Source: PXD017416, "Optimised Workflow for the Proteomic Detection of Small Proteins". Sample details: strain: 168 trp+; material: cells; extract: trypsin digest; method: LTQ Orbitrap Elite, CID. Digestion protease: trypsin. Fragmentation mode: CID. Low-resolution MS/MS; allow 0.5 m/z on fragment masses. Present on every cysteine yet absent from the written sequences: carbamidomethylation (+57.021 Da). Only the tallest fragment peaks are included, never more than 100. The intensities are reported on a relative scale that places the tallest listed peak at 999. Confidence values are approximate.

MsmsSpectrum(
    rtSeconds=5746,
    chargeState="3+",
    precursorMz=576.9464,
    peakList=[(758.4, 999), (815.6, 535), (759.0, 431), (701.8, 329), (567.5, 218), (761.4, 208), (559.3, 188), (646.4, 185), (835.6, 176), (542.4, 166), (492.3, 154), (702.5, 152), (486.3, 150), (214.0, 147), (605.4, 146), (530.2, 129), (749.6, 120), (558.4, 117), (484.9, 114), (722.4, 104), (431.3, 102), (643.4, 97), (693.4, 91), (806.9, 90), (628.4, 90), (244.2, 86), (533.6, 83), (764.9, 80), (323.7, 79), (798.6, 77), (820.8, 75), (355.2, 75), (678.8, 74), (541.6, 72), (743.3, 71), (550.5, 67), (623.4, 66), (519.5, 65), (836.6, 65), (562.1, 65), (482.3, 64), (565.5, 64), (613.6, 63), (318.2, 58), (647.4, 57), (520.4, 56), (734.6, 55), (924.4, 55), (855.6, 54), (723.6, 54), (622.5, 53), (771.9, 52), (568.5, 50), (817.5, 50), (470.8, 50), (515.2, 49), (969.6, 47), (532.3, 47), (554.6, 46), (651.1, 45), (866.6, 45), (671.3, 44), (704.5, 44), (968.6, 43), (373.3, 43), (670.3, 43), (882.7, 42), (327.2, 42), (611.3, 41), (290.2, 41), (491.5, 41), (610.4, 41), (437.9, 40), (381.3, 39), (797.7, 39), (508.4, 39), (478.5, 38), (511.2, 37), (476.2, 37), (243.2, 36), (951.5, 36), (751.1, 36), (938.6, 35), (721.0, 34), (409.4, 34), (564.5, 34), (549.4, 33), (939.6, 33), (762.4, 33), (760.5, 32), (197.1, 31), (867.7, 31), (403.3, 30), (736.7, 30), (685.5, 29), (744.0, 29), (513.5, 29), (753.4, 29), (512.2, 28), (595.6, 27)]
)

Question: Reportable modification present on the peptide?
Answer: Nope.

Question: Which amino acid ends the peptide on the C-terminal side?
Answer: Lysine (K)

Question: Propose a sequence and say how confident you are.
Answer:
- VNLFHEDLDCLEPK - 0.99

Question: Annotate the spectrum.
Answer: y12++ 758.4, y13++ 815.6, y11++ 701.8, y6 761.4, y5 646.4, b9++ 542.4, y4 486.3, b2 214.0, y12-H2O++ 749.6, b8++ 484.9, b6-H2O 722.4, y10++ 628.4, y2 244.2, y5 13C 647.4, b6-H2O 13C 723.6, b8 968.6, y3 373.3, b3 327.2, b5 611.3, y6 13C 762.4